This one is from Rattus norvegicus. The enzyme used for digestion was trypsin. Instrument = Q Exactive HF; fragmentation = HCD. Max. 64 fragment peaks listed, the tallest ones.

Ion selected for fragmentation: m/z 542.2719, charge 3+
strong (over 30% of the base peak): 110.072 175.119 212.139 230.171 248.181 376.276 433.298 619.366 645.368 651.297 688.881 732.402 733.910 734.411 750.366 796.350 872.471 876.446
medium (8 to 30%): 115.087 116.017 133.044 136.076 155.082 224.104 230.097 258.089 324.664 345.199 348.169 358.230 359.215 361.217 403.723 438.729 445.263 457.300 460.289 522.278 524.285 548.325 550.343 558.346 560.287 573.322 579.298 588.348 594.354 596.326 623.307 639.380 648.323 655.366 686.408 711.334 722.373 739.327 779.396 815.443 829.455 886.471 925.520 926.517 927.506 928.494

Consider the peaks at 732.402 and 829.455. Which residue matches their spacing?
Here the gap is 97.053, a match for proline (P) with its residue mass of 97.053.

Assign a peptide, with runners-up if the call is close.
(+229.16)-EYGC(+57.02)GPSGQVVSR, probability 99%

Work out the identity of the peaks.
y(1): 175.119
y(3): 361.217
y(4): 460.289
y(5): 588.348
y(6): 645.368
y(7): 732.402
y(8): 829.455
y(9): 886.471
b(1): 359.215
b(2): 522.278
b(3): 579.298
b(4): 739.327
b(5): 796.350
a(4): 711.334
C(cam) immonium: 133.044
Y immonium: 136.076
cleaved tag: 230.171